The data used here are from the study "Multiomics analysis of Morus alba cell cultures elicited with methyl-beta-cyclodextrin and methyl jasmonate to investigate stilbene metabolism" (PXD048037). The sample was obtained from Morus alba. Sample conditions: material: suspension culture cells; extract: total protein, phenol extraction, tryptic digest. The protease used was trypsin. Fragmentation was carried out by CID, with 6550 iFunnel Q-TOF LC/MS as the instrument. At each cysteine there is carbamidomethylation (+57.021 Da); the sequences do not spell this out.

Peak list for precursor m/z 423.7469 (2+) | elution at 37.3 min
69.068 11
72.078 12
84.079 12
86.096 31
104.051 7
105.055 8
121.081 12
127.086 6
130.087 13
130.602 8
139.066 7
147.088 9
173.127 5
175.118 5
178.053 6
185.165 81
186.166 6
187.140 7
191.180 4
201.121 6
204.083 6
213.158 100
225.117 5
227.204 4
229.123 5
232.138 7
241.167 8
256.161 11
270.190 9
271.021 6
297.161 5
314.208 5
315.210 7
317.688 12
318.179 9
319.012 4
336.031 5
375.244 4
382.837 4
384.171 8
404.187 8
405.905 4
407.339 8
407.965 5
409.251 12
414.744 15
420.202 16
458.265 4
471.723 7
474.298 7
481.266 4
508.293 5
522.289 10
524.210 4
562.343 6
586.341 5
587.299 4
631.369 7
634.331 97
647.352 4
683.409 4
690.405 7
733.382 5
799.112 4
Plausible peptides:
- LVTLMNR (65%)
- other (35%)
Assigned peaks: b2+ at 213.158; y5+ at 634.331; a2+ at 185.165; L/I immonium at 86.096; y3+ at 420.202; p-H2O++ at 414.744; V immonium at 72.078; M immonium at 104.051; int. VT at 201.121; b3+ at 314.208; int. VT-CO at 173.127; y1+ at 175.118